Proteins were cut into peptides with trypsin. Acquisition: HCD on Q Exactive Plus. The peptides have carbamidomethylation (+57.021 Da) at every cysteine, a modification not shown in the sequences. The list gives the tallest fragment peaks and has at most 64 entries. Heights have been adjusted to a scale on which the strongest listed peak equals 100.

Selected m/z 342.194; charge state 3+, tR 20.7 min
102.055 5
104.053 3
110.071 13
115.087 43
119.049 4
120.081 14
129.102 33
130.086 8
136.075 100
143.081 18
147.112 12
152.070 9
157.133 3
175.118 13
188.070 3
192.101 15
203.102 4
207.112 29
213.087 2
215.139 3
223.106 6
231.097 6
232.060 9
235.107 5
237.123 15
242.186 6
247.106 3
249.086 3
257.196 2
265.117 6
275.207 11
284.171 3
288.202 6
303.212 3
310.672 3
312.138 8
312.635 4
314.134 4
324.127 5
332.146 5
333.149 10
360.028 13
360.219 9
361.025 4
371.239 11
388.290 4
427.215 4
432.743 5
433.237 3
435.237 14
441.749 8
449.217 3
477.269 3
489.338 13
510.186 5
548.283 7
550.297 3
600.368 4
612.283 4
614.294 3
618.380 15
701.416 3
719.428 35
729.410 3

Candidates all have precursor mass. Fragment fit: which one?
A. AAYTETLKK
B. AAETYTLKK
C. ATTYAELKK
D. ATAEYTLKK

Best fit: A
The matched b and y ions number 10 for A, 7 for B, 4 for C and 5 for D.

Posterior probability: 99%
Labelled peaks: 136.075 -> imm. Y | 115.087 -> a2 | 719.428 -> y6 | 129.102 -> y1-H2O | 207.112 -> internal-AY-CO | 143.081 -> b2 | 618.380 -> y5 | 237.123 -> internal-YT-CO | 489.338 -> y4 | 147.112 -> y1 | 275.207 -> y2 | 360.219 -> y6^2 | 441.749 -> y7^2 | 130.086 -> y1-NH3 | 231.097 -> internal-TE | 265.117 -> internal-YT | 242.186 -> internal-LK | 235.107 -> internal-AY | 102.055 -> imm. E | 432.743 -> y7-H2O^2 | 332.146 -> internal-TET | 203.102 -> internal-TE-CO | 314.134 -> internal-TET-H2O | 600.368 -> y5-H2O | 388.290 -> y3 | 215.139 -> internal-TL | 247.106 -> internal-YT-H2O | 701.416 -> y6-H2O | 477.269 -> y8^2 | 433.237 -> y7-NH3^2 | 213.087 -> internal-TE-H2O | 257.196 -> y2-H2O